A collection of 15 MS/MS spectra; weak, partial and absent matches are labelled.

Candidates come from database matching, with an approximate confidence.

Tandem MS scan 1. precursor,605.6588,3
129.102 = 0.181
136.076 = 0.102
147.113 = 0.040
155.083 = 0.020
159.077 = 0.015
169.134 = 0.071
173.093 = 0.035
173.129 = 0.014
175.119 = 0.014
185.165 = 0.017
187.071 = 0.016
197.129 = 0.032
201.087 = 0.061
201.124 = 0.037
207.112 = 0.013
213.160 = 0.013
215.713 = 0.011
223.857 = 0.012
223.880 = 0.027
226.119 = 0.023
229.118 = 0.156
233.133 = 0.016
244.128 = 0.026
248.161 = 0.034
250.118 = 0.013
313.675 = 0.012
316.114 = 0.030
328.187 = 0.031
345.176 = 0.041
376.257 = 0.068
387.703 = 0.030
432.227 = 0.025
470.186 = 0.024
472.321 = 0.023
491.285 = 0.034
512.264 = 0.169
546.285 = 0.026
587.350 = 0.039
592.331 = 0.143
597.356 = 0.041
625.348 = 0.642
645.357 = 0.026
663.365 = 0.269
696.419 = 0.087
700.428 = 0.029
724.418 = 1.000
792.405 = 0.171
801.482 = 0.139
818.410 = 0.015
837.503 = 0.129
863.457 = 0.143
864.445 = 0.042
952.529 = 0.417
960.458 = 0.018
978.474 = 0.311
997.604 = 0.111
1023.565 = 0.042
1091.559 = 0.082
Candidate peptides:
* C(+39.99)RVLLVLDAEATDKTK (confidence 0.70)
Fragment matches:
147.113 y1
248.161 y2
376.257 y3
491.285 y4
592.331 y5
663.365 y6
792.405 y7
863.457 y8
432.227 y8 2+
978.474 y9
1091.559 y10
546.285 y10 2+
512.264 b4
625.348 b5
724.418 b6
837.503 b7
952.529 b8
1023.565 b9
129.102 y1-H2O
645.357 y6-H2O
387.703 y7-H2O 2+
960.458 y9-H2O
597.356 a5
696.419 a6
155.083 int AT-H2O
159.077 int DA-CO
173.093 int AT
185.165 int VL-CO
187.071 int DA
201.087 int AE
201.124 int LD-CO
213.160 int VL
229.118 int LD
244.128 int DK
316.114 int DAE
328.187 int VLD
345.176 int TDK

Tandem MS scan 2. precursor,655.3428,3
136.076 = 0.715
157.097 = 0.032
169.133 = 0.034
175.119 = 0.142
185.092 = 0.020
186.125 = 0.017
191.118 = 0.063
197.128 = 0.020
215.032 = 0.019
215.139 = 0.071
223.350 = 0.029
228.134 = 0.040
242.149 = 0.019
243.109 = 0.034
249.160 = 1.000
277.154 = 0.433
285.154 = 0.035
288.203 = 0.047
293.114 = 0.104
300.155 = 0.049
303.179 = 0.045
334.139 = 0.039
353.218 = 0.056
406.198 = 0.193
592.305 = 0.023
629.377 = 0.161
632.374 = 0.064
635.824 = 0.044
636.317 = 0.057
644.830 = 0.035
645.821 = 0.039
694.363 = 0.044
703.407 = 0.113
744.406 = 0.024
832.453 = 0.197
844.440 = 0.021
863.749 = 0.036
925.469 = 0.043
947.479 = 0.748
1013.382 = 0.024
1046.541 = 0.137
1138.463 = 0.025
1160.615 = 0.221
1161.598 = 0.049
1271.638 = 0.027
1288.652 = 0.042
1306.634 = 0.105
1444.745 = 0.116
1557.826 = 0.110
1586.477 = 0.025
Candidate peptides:
* LYELGVQNVDEASEKLR isolated at M+1 (confidence 0.99)
Fragment matches:
175.119 y1
288.203 y2
632.374 y5
703.407 y6
832.453 y7
947.479 y8
1046.541 y9
1288.652 y11
644.830 y11 2+
694.363 y12 2+
1444.745 y13
1557.826 y14
925.469 y16 2+
277.154 b2
406.198 b3
635.824 y11-H2O 2+
636.317 y11-NH3 2+
249.160 a2
157.097 int GV
228.134 int VQ
243.109 int QN
285.154 int GVQ
293.114 int YE
300.155 int ELG
136.076 Y immonium

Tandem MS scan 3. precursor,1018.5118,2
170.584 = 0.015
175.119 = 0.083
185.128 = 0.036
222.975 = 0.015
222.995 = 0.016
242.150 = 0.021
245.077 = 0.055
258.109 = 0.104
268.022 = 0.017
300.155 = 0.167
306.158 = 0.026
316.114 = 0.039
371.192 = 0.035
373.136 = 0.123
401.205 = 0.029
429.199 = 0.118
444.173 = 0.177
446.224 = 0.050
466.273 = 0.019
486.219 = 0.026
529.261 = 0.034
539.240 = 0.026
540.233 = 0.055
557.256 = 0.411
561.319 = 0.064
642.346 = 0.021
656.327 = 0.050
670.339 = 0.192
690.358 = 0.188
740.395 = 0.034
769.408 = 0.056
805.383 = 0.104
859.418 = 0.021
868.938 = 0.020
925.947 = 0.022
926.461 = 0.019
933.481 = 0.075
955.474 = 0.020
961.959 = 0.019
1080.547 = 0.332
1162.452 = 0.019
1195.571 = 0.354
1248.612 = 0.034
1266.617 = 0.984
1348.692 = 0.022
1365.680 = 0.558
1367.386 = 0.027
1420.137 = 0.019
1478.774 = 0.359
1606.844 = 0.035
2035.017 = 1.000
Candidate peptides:
* IADEQIVADFKDEAAIMR isolated at M+1 (confidence 0.99)
Fragment matches:
175.119 y1
306.158 y2
561.319 y5
690.358 y6
805.383 y7
933.481 y8
1080.547 y9
1195.571 y10
1266.617 y11
1365.680 y12
1478.774 y13
1606.844 y14
925.947 y16 2+
185.128 b2
300.155 b3
429.199 b4
557.256 b5
670.339 b6
769.408 b7
955.474 b9
1248.612 y11-H2O
539.240 b5-H2O
540.233 b5-NH3
401.205 a4
529.261 a5
642.346 a6
2035.017 precursor
242.150 int QI
245.077 int DE
258.109 int EQ
316.114 int ADE
371.192 int EQI
373.136 int DEQ
444.173 int ADEQ
486.219 int DEQI

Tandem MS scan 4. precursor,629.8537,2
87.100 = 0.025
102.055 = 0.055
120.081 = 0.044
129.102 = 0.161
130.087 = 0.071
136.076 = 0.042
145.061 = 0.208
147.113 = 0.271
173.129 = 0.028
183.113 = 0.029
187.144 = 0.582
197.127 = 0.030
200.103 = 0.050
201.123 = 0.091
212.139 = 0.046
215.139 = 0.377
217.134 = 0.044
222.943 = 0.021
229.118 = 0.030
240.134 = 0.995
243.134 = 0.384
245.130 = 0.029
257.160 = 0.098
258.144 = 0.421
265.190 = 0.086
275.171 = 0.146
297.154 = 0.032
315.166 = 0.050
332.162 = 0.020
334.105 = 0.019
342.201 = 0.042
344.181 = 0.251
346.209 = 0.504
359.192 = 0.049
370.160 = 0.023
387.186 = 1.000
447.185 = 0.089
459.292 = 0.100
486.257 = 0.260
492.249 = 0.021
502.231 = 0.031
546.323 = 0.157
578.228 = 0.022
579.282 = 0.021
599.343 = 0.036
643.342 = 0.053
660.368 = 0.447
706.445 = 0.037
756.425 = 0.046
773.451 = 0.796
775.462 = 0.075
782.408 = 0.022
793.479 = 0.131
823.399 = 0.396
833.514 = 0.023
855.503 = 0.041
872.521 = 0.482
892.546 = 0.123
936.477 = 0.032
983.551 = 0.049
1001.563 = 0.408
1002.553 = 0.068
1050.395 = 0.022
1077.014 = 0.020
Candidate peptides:
* (+43.01)-TIEVLNSIAQK (confidence 0.85)
Fragment matches:
147.113 y1
275.171 y2
346.209 y3
459.292 y4
546.323 y5
660.368 y6
773.451 y7
872.521 y8
1001.563 y9
145.061 b1
258.144 b2
387.186 b3
486.257 b4
599.343 b5
129.102 y1-H2O
130.087 y1-NH3
257.160 y2-H2O
643.342 y6-NH3
756.425 y7-NH3
983.551 y9-H2O
240.134 b2-H2O
782.408 b7-H2O
359.192 a3
173.129 int SI-CO
183.113 int SI-H2O
200.103 int AQ
201.123 int SI
215.139 int IE-CO
229.118 int EV
243.134 int IE
297.154 int LNS-H2O
315.166 int LNS
342.201 int IEV
102.055 E immonium

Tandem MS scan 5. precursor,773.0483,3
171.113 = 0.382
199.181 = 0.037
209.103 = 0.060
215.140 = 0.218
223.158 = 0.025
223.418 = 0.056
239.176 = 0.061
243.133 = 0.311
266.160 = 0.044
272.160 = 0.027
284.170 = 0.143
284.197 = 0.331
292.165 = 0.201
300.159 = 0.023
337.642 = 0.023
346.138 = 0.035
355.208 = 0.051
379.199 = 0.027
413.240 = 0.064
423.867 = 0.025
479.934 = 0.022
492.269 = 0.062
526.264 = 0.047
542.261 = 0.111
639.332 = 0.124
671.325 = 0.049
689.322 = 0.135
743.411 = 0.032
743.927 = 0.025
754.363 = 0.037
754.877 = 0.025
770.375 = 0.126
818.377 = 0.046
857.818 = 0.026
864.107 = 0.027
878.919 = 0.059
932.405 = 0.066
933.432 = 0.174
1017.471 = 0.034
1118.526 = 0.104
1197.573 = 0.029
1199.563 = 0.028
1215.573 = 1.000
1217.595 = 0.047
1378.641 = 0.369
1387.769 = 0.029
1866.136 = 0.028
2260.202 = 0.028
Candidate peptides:
* GILEFSYKYPGQYMFHAHK isolated at M+1 (confidence 0.99)
Fragment matches:
284.170 y2
355.208 y3
492.269 y4
639.332 y5
770.375 y6
933.432 y7
1118.526 y9
1215.573 y10
1378.641 y11
878.919 y14 2+
171.113 b2
284.197 b3
413.240 b4
266.160 y2-H2O
209.103 int HA
215.140 int LE-CO
243.133 int LE
292.165 int YK
379.199 int SYK
526.264 int FSYK
542.261 int SYKY

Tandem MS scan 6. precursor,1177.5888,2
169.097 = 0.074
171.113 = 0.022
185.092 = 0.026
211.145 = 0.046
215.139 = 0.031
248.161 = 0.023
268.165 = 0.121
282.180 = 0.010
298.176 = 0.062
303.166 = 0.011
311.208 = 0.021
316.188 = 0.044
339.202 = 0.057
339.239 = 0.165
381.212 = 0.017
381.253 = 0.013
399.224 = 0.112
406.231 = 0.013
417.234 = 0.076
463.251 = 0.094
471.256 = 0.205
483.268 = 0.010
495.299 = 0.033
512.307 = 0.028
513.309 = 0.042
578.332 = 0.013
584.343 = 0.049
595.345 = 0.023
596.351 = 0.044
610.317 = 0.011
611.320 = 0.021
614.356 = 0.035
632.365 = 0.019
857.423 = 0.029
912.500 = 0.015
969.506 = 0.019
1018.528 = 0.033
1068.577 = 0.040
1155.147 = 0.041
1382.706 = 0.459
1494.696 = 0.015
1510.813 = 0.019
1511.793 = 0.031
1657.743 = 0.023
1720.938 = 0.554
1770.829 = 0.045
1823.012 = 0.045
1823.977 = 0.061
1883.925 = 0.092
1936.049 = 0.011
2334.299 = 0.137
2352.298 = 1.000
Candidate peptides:
* FSGGMTTALKDGDNVYILPAVAGG (confidence 0.60)
Fragment matches:
303.166 y4
471.256 y6
584.343 y7
1494.696 b15
1657.743 b16
1770.829 b17
1883.925 b18

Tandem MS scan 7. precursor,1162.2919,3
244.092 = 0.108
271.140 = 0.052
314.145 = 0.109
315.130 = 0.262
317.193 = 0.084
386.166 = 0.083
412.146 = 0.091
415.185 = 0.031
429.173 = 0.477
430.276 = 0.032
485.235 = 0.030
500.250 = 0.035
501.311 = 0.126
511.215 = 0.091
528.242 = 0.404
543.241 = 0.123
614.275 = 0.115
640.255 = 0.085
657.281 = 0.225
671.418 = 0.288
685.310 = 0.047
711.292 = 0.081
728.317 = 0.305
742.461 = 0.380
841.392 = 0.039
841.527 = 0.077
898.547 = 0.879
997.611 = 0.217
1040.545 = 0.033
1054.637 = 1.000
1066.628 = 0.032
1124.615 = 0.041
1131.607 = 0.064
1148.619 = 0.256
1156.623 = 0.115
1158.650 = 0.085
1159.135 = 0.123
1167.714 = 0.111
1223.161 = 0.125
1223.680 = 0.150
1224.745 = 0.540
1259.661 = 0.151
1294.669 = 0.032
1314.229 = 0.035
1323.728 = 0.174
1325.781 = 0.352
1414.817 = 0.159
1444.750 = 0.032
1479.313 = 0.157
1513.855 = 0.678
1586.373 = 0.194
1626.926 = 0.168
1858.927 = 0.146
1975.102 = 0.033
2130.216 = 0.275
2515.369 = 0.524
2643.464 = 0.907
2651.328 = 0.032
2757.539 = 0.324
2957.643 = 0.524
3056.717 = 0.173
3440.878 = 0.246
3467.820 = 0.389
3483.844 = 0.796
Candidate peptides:
* (+43.01)-AAQDVEAIKAEADRAYLIGMTGIGVGVAGIAIAAR (confidence 0.60)
Fragment matches:
317.193 y3
430.276 y4
501.311 y5
671.418 y7
742.461 y8
841.527 y9
898.547 y10
997.611 y11
1054.637 y12
1167.714 y13
1224.745 y14
1325.781 y15
1513.855 y17
1626.926 y18
2130.216 y22
1158.650 y24 2+
1223.161 y25 2+
2757.539 y28
1414.817 y29 2+
2957.643 y30
1479.313 y30 2+
3056.717 y31
1586.373 y32 2+
314.145 b3
429.173 b4
528.242 b5
657.281 b6
728.317 b7
841.392 b8
1040.545 b10
1858.927 b17
1314.229 y27-NH3 2+
412.146 b4-NH3
511.215 b5-NH3
640.255 b6-NH3
711.292 b7-NH3
1156.623 precursor-NH3 3+
244.092 int QD
315.130 int AQD
415.185 int DVEA

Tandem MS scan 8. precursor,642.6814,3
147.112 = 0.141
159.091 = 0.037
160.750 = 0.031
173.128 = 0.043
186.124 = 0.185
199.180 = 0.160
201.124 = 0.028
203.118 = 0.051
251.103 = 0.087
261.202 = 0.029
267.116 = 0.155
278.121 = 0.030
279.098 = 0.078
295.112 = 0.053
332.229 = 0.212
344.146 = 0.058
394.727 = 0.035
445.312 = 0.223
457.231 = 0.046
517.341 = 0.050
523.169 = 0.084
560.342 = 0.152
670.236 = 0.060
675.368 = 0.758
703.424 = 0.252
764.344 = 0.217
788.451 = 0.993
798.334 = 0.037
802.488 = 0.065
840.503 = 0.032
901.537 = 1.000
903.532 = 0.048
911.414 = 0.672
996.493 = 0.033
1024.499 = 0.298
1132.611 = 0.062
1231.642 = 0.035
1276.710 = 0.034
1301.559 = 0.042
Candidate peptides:
* LKDYEDFILLDDIGKK isolated at M+1 (confidence 0.99)
Fragment matches:
147.112 y1
332.229 y3
445.312 y4
560.342 y5
675.368 y6
788.451 y7
394.727 y7 2+
901.537 y8
1276.710 y11
764.344 b6
911.414 b7
1024.499 b8
186.124 int GK
251.103 int DY-CO
279.098 int DY
344.146 int LDD
457.231 int LLDD
523.169 int DYED

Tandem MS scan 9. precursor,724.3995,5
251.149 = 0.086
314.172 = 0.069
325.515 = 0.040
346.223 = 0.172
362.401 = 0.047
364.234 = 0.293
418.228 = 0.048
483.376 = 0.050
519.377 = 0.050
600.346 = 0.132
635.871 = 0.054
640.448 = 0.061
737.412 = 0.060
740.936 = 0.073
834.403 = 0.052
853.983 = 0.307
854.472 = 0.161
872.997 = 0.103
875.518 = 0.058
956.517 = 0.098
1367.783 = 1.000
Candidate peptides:
* HILPDSGGGC(+57.02)EIILLHVVPEIPASPVFLERPVR isolated at M+1 (confidence 0.90)
Fragment matches:
600.346 y10 2+
635.871 y11 2+
1367.783 y12
740.936 y13 2+
853.983 y15 2+
251.149 b2
364.234 b3
834.403 b9
346.223 b3-H2O

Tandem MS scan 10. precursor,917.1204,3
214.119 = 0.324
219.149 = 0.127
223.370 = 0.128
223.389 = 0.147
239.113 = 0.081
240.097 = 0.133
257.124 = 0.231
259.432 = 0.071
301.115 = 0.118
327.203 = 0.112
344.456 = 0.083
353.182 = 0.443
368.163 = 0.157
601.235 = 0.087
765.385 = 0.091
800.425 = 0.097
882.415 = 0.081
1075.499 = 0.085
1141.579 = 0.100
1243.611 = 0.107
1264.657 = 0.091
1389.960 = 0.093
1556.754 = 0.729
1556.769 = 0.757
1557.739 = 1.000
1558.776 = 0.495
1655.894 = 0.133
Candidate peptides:
* QQLLNEGYFVPMQEDHGQVFGLAK isolated at M+1 (confidence 0.60)
Fragment matches:
1556.754 y14
257.124 b2
239.113 b2-H2O
240.097 b2-NH3
353.182 b3-NH3
765.385 b7-H2O
301.115 int NEG
368.163 int GYF

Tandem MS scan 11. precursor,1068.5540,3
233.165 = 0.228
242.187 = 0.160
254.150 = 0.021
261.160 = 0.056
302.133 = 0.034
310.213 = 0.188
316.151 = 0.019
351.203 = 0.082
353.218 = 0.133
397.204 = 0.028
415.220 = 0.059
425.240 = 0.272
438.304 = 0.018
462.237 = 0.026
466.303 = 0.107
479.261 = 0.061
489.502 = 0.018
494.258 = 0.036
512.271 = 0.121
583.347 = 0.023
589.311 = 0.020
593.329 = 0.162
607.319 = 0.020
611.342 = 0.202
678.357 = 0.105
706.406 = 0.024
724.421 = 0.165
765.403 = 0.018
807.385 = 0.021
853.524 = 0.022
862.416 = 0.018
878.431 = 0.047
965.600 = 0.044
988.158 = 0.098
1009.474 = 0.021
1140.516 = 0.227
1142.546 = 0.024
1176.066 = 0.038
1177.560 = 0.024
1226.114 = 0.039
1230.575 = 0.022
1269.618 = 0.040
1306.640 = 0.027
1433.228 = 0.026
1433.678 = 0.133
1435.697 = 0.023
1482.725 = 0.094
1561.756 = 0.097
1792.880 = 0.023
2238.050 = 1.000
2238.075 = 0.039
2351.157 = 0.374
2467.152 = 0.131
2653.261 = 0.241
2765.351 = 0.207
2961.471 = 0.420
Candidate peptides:
* IKPVIDSVLPFSDMVKGHVMMAEAQQFGK isolated at M+1 (confidence 0.99)
Fragment matches:
351.203 y3
479.261 y4
607.319 y5
678.357 y6
878.431 y8
1009.474 y9
1140.516 y10
1433.678 y13
1561.756 y14
2238.050 y20
2351.157 y21
1176.066 y21 2+
2765.351 y25
2961.471 y27
242.187 b2
438.304 b4
965.600 b9
462.237 y4-NH3
302.133 int DSV
310.213 int PVI
316.151 int IDS
415.220 int VIDS
425.240 int PVID
512.271 int PVIDS
611.342 int PVIDSV

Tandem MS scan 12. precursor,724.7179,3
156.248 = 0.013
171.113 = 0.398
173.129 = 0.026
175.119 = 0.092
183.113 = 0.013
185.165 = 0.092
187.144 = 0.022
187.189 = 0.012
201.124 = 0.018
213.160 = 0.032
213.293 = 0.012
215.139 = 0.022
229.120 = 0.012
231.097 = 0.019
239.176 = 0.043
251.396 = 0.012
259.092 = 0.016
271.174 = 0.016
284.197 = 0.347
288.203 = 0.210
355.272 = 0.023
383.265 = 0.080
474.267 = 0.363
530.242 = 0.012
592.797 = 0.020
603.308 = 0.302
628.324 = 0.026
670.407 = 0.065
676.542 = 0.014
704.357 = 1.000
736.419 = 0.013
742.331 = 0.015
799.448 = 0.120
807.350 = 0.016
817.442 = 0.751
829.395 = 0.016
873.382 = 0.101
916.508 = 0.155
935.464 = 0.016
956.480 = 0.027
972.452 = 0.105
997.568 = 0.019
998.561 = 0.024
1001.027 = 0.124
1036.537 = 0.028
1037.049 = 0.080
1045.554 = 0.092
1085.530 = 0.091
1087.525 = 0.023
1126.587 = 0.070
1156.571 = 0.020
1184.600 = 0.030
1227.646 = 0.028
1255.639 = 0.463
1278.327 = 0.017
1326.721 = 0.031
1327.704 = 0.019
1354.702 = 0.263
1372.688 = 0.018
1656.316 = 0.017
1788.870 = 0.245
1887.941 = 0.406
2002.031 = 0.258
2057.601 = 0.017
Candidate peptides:
* VALVMREPTEEVITEGELR isolated at M+1 (confidence 0.99)
Fragment matches:
175.119 y1
288.203 y2
474.267 y4
603.308 y5
704.357 y6
817.442 y7
916.508 y8
1045.554 y9
1372.688 y12
1788.870 y15
1887.941 y16
1001.027 y17 2+
1036.537 y18 2+
171.113 b2
284.197 b3
383.265 b4
670.407 b6
799.448 b7
1126.587 b10
1255.639 b11
628.324 b11 2+
1354.702 b12
271.174 y2-NH3
935.464 y16-H2O 2+
355.272 a4
1227.646 a11
185.165 int LV-CO
187.144 int IT-CO
201.124 int EV-CO
213.160 int LV
215.139 int IT
229.120 int EV
231.097 int TE
259.092 int EE

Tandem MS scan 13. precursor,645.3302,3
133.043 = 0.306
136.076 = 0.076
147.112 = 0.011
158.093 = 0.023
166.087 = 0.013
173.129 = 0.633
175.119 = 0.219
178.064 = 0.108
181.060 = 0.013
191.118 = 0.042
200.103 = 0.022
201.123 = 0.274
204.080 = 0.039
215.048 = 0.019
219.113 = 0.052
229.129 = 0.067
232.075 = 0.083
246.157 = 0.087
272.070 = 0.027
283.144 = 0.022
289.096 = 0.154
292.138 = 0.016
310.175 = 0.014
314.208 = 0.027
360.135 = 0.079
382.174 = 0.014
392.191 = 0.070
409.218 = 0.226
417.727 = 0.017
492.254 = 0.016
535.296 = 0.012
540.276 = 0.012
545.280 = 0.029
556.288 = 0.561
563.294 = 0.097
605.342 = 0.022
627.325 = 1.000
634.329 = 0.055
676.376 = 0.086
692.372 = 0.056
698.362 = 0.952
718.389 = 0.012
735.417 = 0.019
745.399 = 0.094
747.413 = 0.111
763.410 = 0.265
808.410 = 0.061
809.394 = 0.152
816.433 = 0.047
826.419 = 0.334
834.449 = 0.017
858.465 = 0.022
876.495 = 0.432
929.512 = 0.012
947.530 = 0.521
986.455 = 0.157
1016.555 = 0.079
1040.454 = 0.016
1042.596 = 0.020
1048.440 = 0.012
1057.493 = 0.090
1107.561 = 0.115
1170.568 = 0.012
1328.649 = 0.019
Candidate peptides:
* SILGPHSAIAC(+57.02)QAAFYAR isolated at M+1 (confidence 0.99)
Fragment matches:
175.119 y1
246.157 y2
409.218 y3
556.288 y4
627.325 y5
698.362 y6
826.419 y7
986.455 y8
1057.493 y9
1170.568 y10
1328.649 y12
201.123 b2
314.208 b3
605.342 b6
692.372 b7
763.410 b8
876.495 b9
947.530 b10
1107.561 b11
158.093 y1-NH3
229.129 y2-NH3
392.191 y3-NH3
809.394 y7-NH3
1040.454 y9-NH3
745.399 b8-H2O
929.512 b10-H2O
545.280 b11-H2O 2+
173.129 a2
735.417 a8
191.118 int AF-CO
200.103 int QA
204.080 int AC(+57.02)-CO
219.113 int AF
232.075 int AC(+57.02)
289.096 int C(+57.02)Q
292.138 int GPH
360.135 int AC(+57.02)Q
382.174 int AFY
133.043 C(cam) immonium
136.076 Y immonium

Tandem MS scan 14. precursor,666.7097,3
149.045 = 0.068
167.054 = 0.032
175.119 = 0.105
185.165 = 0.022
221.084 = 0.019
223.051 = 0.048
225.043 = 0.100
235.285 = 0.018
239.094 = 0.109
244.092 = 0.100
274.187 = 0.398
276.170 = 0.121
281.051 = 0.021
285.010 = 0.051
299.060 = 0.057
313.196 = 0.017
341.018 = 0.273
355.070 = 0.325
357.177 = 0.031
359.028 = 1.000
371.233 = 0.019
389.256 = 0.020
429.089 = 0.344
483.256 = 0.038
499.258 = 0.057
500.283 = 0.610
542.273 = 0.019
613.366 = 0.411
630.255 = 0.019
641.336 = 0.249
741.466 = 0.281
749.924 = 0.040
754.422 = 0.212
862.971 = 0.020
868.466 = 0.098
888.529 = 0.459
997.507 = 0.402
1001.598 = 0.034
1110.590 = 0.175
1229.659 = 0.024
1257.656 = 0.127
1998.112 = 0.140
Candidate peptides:
* (+43.01)-LRDNVLNELFKIPEVR (confidence 0.80)
Fragment matches:
175.119 y1
274.187 y2
500.283 y4
613.366 y5
741.466 y6
371.233 y6 2+
888.529 y7
313.196 b2
542.273 b4
641.336 b5
754.422 b6
868.466 b7
997.507 b8
499.258 b8 2+
1110.590 b9
1257.656 b10
749.924 b12 2+
862.971 b14 2+
483.256 y4-NH3
1229.659 a10
1998.112 precursor
244.092 int NE
276.170 int FK
357.177 int LNE
389.256 int LFK

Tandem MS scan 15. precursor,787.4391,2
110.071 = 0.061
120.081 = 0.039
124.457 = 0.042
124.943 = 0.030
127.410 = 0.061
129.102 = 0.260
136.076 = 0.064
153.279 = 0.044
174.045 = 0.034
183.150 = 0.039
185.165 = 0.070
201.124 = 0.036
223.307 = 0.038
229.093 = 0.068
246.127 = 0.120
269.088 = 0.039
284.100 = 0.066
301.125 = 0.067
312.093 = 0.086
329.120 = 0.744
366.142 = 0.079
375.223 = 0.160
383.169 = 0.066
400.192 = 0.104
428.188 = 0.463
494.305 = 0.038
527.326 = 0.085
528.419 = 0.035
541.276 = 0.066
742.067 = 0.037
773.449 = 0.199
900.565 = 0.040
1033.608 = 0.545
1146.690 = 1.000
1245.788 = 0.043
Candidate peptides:
* (+43.01)-GNNVLFIRLEKDL (confidence 0.40)
Fragment matches:
375.223 y3
773.449 y6
1033.608 y8
1146.690 y9
329.120 b3
428.188 b4
541.276 b5
312.093 b3-NH3
301.125 a3
400.192 a4
229.093 int NN
527.326 int RLEK
120.081 F immonium

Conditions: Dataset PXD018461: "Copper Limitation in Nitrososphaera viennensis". The sample material stems from Nitrososphaera viennensis EN76. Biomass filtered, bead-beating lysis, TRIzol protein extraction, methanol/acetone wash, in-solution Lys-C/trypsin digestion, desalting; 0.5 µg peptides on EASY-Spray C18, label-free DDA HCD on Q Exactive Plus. Cleavage enzyme: trypsin. These spectra were measured on Q Exactive Plus. Charge deconvolution was applied to those fragments whose charge was readable.